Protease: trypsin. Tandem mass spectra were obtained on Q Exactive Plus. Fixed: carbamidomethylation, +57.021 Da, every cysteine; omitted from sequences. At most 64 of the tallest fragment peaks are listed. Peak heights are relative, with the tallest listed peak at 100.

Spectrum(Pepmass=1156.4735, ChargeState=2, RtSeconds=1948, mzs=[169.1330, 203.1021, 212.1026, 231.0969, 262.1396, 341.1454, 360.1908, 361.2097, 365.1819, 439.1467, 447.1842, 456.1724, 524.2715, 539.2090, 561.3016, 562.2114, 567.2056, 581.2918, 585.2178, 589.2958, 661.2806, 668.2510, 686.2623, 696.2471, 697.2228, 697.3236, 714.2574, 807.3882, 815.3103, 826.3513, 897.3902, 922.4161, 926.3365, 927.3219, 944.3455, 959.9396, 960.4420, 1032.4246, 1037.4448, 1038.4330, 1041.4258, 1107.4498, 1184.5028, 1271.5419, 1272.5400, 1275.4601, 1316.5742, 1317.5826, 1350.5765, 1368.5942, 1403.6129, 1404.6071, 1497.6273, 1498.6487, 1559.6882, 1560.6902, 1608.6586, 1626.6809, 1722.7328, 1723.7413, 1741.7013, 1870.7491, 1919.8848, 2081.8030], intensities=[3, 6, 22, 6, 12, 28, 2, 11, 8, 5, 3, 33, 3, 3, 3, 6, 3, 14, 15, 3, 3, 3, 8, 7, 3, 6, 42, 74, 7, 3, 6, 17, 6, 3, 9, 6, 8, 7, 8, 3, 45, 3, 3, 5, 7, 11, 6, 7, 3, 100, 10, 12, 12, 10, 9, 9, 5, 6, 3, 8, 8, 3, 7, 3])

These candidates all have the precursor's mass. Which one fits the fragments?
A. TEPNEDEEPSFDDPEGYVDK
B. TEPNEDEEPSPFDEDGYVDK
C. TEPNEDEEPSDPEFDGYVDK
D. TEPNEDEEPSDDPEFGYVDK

It's A: TEPNEDEEPSFDDPEGYVDK.

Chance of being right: 0.99
Peak labels: y_12 1368.5942, y_7 807.3882, y_18²⁺ 1041.4258, internal PNEDEE 714.2574, internal PNED 456.1724, internal EPN 341.1454, internal PN 212.1026, y_8 922.4161, internal PNEDE 585.2178, y_5 581.2918, y_13 1497.6273, y_2 262.1396, y_3 361.2097, b_8 944.3455, b_6 686.2623, y_15 1741.7013, y_9 1037.4448, y_18-H2O²⁺ 1032.4246, y_11 iso1 1272.5400, b_7 815.3103, internal PSFDD 562.2114, b_2 231.0969, y_14 1626.6809, a_2 203.1021, b_8-H2O 926.3365, y_11 1271.5419, y_14-H2O 1608.6586, b_6-H2O 668.2510, y_10 1184.5028, b_8-NH3 927.3219, y_16 1870.7491, internal PEGYVD 661.2806, y_4 524.2715, y_12-H2O 1350.5765, internal PSFD 447.1842